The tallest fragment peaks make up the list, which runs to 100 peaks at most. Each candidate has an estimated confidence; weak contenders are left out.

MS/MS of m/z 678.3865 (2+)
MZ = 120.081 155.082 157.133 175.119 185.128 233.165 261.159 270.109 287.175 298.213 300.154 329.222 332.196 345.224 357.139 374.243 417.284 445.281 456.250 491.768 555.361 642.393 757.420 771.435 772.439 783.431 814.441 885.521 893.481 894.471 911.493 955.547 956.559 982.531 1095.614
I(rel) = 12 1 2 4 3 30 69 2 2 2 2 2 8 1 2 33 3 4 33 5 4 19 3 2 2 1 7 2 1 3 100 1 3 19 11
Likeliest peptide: LFLAPGDSPIGLR (0.99)
Mods: none
Calculated monoisotopic mass: 1354.7609 Da
Explained intensity: 95%
Bond coverage: 9 of 12
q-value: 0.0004
Stretches of unproven order: L1-F2, P9-I10, G11-L12
Interpreted peaks: 120.081 -> Imm-F | 155.082 -> internal PG | 157.133 -> internal LA-CO | 175.119 -> y1 | 185.128 -> internal LA | 233.165 -> a2 | 261.159 -> b2 | 270.109 -> internal PGD | 332.196 -> internal FLA | 345.224 -> y3 | 357.139 -> internal PGDS | 374.243 -> b3 | 417.284 -> a4 | 445.281 -> b4 | 456.250 -> y9^2+ | 491.768 -> y10^2+ | 555.361 -> y5 | 642.393 -> y6 | 757.420 -> y7 | 814.441 -> y8 | 893.481 -> y9-H2O | 894.471 -> y9-NH3 | 911.493 -> y9 | 982.531 -> y10 | 1095.614 -> y11

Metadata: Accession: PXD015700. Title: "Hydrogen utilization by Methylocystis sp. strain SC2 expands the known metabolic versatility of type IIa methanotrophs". The sample was prepared from Methylocystis hydrogenophila. Experimental condition: strain: SC2; material: cells. Proteolytic enzyme: trypsin. Spectra from Q Exactive.